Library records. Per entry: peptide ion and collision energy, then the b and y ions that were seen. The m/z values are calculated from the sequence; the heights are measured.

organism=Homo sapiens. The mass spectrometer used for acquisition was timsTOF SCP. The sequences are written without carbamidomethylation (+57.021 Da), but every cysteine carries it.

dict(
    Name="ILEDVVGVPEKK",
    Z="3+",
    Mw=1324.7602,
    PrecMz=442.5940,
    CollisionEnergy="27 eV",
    peakList={275.208: (32, "y2+"), 378.734: (22, "y7++"), 404.250: (52, "y3+"), 471.245: (27, "b4+"), 485.782: (59, "y9++"), 501.303: (100, "y4+"), 550.303: (44, "y10++"), 570.313: (37, "b5+"), 600.372: (20, "y5+"), 606.845: (54, "y11++"), 657.393: (32, "y6+"), 726.403: (16, "b7+"), 756.461: (26, "y7+"), 970.557: (16, "y9+")}
)

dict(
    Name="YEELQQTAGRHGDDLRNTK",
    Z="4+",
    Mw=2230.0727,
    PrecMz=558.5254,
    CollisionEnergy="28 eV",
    peakList={535.240: (62, "b4+"), 631.389: (65, "y5+"), 634.826: (100, "y11++"), 670.345: (51, "y12++"), 720.869: (77, "y13++"), 784.898: (42, "y14++"), 848.927: (67, "y15++"), 861.442: (18, "y7+")}
)

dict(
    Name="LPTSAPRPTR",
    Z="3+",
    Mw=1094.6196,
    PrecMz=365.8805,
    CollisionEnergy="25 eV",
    peakList={313.690: (100, "y5++"), 373.219: (45, "y3+"), 392.725: (76, "y7++"), 443.249: (75, "y8++"), 470.261: (47, "b5+"), 491.775: (52, "y9++"), 626.373: (24, "y5+"), 784.442: (30, "y7+")}
)

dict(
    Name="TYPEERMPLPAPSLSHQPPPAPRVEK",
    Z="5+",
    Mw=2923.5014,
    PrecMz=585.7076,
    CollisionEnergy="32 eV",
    peakList={398.737: (47, "y7++"), 447.264: (100, "y8++"), 495.790: (70, "y9++"), 502.729: (22, "b8++"), 628.378: (44, "y5+"), 699.415: (31, "y6+"), 771.923: (42, "y14++"), 796.468: (40, "y7+"), 820.449: (67, "y15++"), 835.416: (19, "b15++"), 855.968: (63, "y16++"), 893.520: (40, "y8+"), 904.494: (51, "y17++"), 990.573: (30, "y9+"), 1118.632: (46, "y10+")}
)

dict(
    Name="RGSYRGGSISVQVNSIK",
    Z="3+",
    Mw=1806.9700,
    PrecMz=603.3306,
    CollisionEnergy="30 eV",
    peakList={464.225: (6, "b4+"), 467.746: (36, "b9++"), 560.340: (59, "y5+"), 624.826: (22, "b12++"), 674.360: (40, "b13++"), 774.898: (27, "b15++"), 831.440: (86, "b16++"), 874.499: (100, "y8+")}
)

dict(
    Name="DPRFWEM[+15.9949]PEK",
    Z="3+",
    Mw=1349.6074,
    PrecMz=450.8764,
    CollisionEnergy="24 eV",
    peakList={276.155: (67, "y2+"), 373.208: (55, "y3+"), 520.244: (57, "y4+"), 569.771: (59, "y8++"), 618.298: (100, "y9++"), 649.286: (50, "y5+"), 702.336: (6, "b5+"), 835.365: (59, "y6+")}
)